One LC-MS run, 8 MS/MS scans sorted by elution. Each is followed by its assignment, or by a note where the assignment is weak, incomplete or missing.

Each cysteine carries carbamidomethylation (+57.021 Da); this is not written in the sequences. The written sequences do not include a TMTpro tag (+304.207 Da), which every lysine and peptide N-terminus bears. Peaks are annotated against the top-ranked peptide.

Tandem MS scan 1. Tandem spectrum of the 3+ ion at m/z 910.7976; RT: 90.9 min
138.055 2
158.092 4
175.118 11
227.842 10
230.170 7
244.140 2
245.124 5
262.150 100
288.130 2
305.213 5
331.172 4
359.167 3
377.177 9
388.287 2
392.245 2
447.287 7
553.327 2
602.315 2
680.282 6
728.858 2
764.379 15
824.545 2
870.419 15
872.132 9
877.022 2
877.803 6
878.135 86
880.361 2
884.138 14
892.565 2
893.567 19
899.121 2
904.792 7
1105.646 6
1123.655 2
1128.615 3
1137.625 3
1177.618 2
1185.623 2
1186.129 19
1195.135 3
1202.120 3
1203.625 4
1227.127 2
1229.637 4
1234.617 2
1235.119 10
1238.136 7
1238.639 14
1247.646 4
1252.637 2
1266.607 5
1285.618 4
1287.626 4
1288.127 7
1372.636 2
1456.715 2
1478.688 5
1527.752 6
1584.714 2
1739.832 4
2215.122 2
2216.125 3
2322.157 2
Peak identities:
| m/z | ion |
|---|---|
| 262.150 | y2 |
| 878.135 | parent-98^3 |
| 1186.129 | b15-98^2 |
| 893.567 | b3-98 |
| 870.419 | y14^2 |
| 764.379 | y12^2 |
| 175.118 | y1 |
| 1235.119 | b15^2 |
| 377.177 | y3 |
| 447.287 | b3-98^2 |
| 904.792 | parent-18^3 |
| 1527.752 | y12 |
| 680.282 | y6 |
| 1105.646 | b5-98 |
| 245.124 | y2-17 |
| 305.213 | cleaved tag |
| 1739.832 | y14 |
| 158.092 | y1-17 |
| 1203.625 | b5 |
| 1229.637 | b16-98^2 |
| 359.167 | y3-18 |
| 1128.615 | b14-98^2 |
| 392.245 | b1 |
| 602.315 | b5^2 |
| 824.545 | b2 |
| 244.140 | y2-18 |
| 880.361 | y8 |
| 728.858 | y11^2 |
| 553.327 | b5-98^2 |
| 1456.715 | y11 |
| 877.022 | b9-98^2 |
Suggested sequence: SKS[+79.9663]PDAGSKAESSEN[+0.9840]SR 90%

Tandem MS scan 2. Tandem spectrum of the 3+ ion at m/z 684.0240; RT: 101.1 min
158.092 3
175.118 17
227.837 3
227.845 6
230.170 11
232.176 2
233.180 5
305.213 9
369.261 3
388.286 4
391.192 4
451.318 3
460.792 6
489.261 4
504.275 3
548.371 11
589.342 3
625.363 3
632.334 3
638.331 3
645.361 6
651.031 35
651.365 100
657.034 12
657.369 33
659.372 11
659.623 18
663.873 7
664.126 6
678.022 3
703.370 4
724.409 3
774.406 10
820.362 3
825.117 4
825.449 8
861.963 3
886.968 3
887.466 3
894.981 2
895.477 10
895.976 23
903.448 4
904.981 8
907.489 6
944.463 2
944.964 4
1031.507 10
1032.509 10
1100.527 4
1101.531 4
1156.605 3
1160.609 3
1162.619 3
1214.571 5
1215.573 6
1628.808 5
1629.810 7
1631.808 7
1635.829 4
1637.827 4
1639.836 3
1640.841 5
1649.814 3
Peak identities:
| m/z | ion |
|---|---|
| 651.365 | parent-98^3 iso1 |
| 651.031 | parent-98^3 |
| 175.118 | y1 |
| 1032.509 | y10 iso1 |
| 1031.507 | y10 |
| 774.406 | y7 |
| 305.213 | cleaved tag |
| 1215.573 | y12-98 iso1 |
| 460.792 | b3-98^2 |
| 1214.571 | y12-98 |
| 703.370 | y6 |
| 903.448 | y8 |
| 1101.531 | y11-98 iso1 |
| 1100.527 | y11-98 |
| 391.192 | y3 |
| 158.092 | y1-17 |
| 369.261 | b1^2 |
| 724.409 | b9-98^2 |
| 638.331 | b6^2 |
| 589.342 | b6-98^2 |
| 632.334 | y5 |
| 504.275 | y4 |
Suggested sequence: KNS[+79.9663]GAEAAQLSER isolated at M+1 99%

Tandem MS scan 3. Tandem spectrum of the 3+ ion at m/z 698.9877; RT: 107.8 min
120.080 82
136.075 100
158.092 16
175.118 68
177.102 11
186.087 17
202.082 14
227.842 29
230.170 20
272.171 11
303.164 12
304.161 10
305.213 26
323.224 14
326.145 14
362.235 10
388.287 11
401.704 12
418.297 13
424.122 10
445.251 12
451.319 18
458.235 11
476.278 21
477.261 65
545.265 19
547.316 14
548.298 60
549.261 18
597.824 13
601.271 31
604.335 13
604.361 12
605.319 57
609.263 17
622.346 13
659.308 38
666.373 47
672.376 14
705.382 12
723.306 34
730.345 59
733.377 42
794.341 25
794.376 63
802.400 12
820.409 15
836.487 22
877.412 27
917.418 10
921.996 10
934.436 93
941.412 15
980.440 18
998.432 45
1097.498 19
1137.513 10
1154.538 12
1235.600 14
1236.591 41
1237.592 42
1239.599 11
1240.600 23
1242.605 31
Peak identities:
| m/z | ion |
|---|---|
| 136.075 | Y immonium |
| 934.436 | y9-64 |
| 120.080 | F immonium |
| 175.118 | y1 |
| 477.261 | b2 |
| 548.298 | b3 |
| 730.345 | y7-64 |
| 605.319 | b4 |
| 998.432 | y9 |
| 733.377 | b5 |
| 659.308 | y6-64 |
| 723.306 | y6 |
| 877.412 | y8-64 |
| 305.213 | cleaved tag |
| 794.341 | y7 |
| 1097.498 | y10-64 |
| 545.265 | y5-64 |
| 186.087 | internal GQ |
| 609.263 | y5 |
| 158.092 | y1-17 |
| 820.409 | b6 |
| 941.412 | y8 |
| 202.082 | internal SN |
| 705.382 | a5 |
| 1154.538 | b9 |
| 802.400 | b6-18 |
| 458.235 | y4-64 |
| 362.235 | b1 |
| 304.161 | y2 |
| 917.418 | b7-17 |
| 1137.513 | b9-17 |
Suggested sequence: GN[+0.9840]AGQSNYGFANSAM[+15.9949]ER 98%

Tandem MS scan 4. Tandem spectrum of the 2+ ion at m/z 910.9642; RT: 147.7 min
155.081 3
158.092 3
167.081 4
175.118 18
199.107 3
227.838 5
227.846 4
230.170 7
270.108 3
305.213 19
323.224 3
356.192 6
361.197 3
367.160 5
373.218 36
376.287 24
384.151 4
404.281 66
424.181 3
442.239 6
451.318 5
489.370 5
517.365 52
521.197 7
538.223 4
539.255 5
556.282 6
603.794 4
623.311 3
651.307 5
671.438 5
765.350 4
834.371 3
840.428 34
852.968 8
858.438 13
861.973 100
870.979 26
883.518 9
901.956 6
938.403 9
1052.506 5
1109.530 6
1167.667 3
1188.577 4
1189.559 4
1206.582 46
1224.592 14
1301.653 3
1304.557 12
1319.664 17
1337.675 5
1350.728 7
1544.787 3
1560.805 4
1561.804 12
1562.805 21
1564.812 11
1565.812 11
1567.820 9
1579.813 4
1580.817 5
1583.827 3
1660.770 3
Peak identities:
| m/z | ion |
|---|---|
| 861.973 | parent-98^2 |
| 404.281 | b1 |
| 517.365 | b2 |
| 1206.582 | y12-98 |
| 373.218 | y3 |
| 840.428 | y8-98 |
| 376.287 | a1 |
| 305.213 | cleaved tag |
| 175.118 | y1 |
| 1319.664 | y13-98 |
| 1304.557 | y12 |
| 938.403 | y8 |
| 883.518 | b6 |
| 1350.728 | b11-98 |
| 1109.530 | y11-98 |
| 356.192 | y3-17 |
| 901.956 | parent-18^2 |
| 442.239 | y4-98 |
| 556.282 | y5-98 |
| 671.438 | b4 |
| 489.370 | a2 |
| 367.160 | internal PGPD |
| 1052.506 | y10-98 |
| 538.223 | internal PGPDGN |
| 384.151 | internal PDGN |
| 603.794 | y12-98^2 |
| 424.181 | internal PGPDG |
| 155.081 | internal PG |
| 158.092 | y1-17 |
| 199.107 | internal PT |
| 1167.667 | b9 |
| 270.108 | internal GPD |
Suggested sequence: VLPGPDGNINS[+79.9663]PTR 99%

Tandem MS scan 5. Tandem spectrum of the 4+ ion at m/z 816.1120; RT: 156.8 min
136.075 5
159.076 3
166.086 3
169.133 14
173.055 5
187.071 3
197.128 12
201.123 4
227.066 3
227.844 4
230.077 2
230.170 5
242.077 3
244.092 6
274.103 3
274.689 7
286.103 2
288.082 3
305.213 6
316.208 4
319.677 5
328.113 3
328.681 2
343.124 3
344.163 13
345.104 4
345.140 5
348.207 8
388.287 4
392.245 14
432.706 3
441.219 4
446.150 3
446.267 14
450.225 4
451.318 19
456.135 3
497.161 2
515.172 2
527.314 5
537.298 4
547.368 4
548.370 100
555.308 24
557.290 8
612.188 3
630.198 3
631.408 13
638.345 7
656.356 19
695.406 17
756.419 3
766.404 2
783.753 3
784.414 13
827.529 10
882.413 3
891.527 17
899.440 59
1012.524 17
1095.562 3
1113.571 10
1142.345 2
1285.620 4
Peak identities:
| m/z | ion |
|---|---|
| 548.370 | y2 |
| 899.440 | b5 |
| 555.308 | b2 |
| 656.356 | b3 |
| 451.318 | y1 |
| 891.527 | y5 |
| 1012.524 | b6 |
| 695.406 | y3 |
| 392.245 | b1 |
| 169.133 | internal PV-28 |
| 446.267 | y5^2 |
| 631.408 | y3-64 |
| 784.414 | b4 |
| 344.163 | internal PVM[+15.9949] |
| 197.128 | internal PV |
| 827.529 | y5-64 |
| 1113.571 | b7 |
| 348.207 | y3^2 |
| 274.689 | y2^2 |
| 638.345 | b3-18 |
| 305.213 | cleaved tag |
| 244.092 | internal QD |
| 173.055 | internal GD |
| 136.075 | Y immonium |
| 345.140 | internal TQD |
| 527.314 | a2 |
| 316.208 | y3-64^2 |
| 1285.620 | b9 |
| 345.104 | internal GDGD |
| 537.298 | b2-18 |
| 159.076 | internal TG |
| 274.103 | internal TGD |
| 187.071 | internal GE |
| 882.413 | b5-17 |
| 756.419 | a4 |
| 288.082 | internal DGD |
| 1095.562 | b7-18 |
| 230.077 | internal GDG |
| 766.404 | b4-18 |
Suggested sequence: SYTQDLTGDGDGEDGDGSDT[+79.9663]PVM[+15.9949]PK 55% or SYTQDLTGDGDGEDGDGS[+79.9663]DTPVM[+15.9949]PK 45%
The peaks do not settle the modification site.

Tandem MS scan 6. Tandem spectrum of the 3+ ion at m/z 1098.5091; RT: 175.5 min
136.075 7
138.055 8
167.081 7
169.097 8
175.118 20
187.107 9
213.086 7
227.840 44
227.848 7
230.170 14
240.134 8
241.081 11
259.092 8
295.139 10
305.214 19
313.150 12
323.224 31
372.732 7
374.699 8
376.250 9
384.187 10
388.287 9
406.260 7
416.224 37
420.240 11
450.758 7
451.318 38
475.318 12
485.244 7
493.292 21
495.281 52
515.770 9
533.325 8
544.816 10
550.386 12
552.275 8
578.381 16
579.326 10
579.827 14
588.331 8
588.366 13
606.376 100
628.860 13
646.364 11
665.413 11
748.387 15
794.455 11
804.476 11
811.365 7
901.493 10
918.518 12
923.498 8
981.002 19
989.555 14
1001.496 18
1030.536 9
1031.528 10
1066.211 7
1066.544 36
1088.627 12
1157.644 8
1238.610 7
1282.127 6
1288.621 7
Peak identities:
| m/z | ion |
|---|---|
| 606.376 | b3 |
| 416.224 | y4 |
| 493.292 | b2 |
| 175.118 | y1 |
| 305.214 | cleaved tag |
| 578.381 | a3 |
| 989.555 | b7 |
| 588.366 | b3-18 |
| 1088.627 | b8 |
| 918.518 | b6 |
| 313.150 | internal PTN |
| 804.476 | b5 |
| 901.493 | b6-17 |
| 295.139 | internal PTN-18 |
| 384.187 | internal PTNA |
| 1157.644 | b9-18 |
| 485.244 | y5-98 |
| 406.260 | b1 |
Suggested sequence: TSIPTNAVSVVSSVDSAQASDM[+15.9949]GGES[+79.9663]PGSR 60% or TSIPTNAVS[+79.9663]VVSSVDSAQASDM[+15.9949]GGESPGSR 25%
The peaks do not settle the modification site.

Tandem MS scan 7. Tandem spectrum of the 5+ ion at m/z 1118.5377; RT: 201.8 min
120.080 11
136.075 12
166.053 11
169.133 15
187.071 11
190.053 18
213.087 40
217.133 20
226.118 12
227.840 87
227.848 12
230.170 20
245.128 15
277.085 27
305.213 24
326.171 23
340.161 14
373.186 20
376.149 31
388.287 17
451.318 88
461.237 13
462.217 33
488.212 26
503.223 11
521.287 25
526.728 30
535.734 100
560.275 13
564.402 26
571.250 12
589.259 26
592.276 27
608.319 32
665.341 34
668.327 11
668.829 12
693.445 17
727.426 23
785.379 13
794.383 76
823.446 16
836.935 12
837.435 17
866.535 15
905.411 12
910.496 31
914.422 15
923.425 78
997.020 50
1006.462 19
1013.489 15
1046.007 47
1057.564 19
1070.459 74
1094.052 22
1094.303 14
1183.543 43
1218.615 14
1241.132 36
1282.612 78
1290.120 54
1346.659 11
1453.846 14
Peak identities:
| m/z | ion |
|---|---|
| 451.318 | y1 |
| 1282.612 | b9 |
| 923.425 | b6 |
| 794.383 | b5 |
| 1070.459 | b7 |
| 1290.120 | y16^2 |
| 997.020 | y12-98^2 |
| 1046.007 | y12^2 |
| 1183.543 | b8 |
| 213.087 | internal PD |
| 1241.132 | y16-98^2 |
| 665.341 | b4 |
| 608.319 | b3 |
| 376.149 | internal PDY |
| 277.085 | internal EM[+15.9949] |
| 488.212 | internal PFQD |
| 589.259 | internal PFQDT |
| 521.287 | b2 |
| 305.213 | cleaved tag |
| 727.426 | y7^2 |
| 326.171 | internal PVE |
| 217.133 | internal PF-28 |
| 373.186 | internal PFQ |
| 1006.462 | b7-64 |
| 823.446 | y4 |
| 245.128 | internal PF |
| 1453.846 | y7 |
| 1218.615 | b9-64 |
| 905.411 | b6-18 |
| 136.075 | Y immonium |
| 1346.659 | y17^2 |
| 120.080 | F immonium |
| 187.071 | internal GE |
Suggested sequence: SESGEEM[+15.9949]LVPFQDTPVEVEQNTELPDYLPEDES[+79.9663]PTKEQDK isolated at M+1 80%

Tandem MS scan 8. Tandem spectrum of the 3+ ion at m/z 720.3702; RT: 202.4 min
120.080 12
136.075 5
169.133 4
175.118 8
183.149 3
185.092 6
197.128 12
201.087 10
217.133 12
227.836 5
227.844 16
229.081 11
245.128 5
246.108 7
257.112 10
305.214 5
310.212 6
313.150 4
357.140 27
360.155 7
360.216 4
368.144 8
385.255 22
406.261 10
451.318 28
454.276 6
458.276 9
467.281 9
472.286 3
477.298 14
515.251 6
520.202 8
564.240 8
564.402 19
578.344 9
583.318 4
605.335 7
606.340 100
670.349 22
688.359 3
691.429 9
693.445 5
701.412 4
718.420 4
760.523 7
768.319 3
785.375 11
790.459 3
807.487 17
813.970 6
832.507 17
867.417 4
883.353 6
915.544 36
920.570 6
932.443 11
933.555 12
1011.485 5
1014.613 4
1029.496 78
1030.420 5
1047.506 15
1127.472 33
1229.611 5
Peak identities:
| m/z | ion |
|---|---|
| 606.340 | b3 |
| 1029.496 | y9-98 |
| 915.544 | b6-18 |
| 1127.472 | y9 |
| 670.349 | y6-98 |
| 385.255 | y3 |
| 832.507 | b5 |
| 477.298 | b2 |
| 933.555 | b6 |
| 197.128 | internal VP |
| 217.133 | internal PF-28 |
| 120.080 | F immonium |
| 785.375 | y7-98 |
| 932.443 | y8-98 |
| 406.261 | b1 |
| 201.087 | internal AE |
| 578.344 | a3 |
| 175.118 | y1 |
| 564.240 | y9^2 |
| 360.155 | internal PFD |
| 515.251 | y9-98^2 |
| 454.276 | y4-98 |
| 883.353 | y7 |
| 1030.420 | y8 |
| 305.214 | cleaved tag |
| 245.128 | internal PF |
| 1229.611 | y11-98 |
| 1014.613 | b7-18 |
| 169.133 | internal VP-28 |
| 701.412 | b4-18 |
| 583.318 | y5-98 |
| 768.319 | y6 |
Suggested sequence: TAELITVPFDSES[+79.9663]PIR 85% or TAELITVPFDS[+79.9663]ESPIR 10%
The peaks do not settle the modification site.

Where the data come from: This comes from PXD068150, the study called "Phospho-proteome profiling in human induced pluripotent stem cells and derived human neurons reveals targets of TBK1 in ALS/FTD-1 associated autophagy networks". In terms of species, the sample is from Homo sapiens. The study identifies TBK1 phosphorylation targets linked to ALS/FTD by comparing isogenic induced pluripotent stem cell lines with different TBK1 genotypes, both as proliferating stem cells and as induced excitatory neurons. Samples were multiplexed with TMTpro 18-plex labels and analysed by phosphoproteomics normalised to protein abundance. Sample details: method: TMTpro 18-plex, Orbitrap HCD MS2. enzyme=trypsin. Note that fragmentation was by HCD.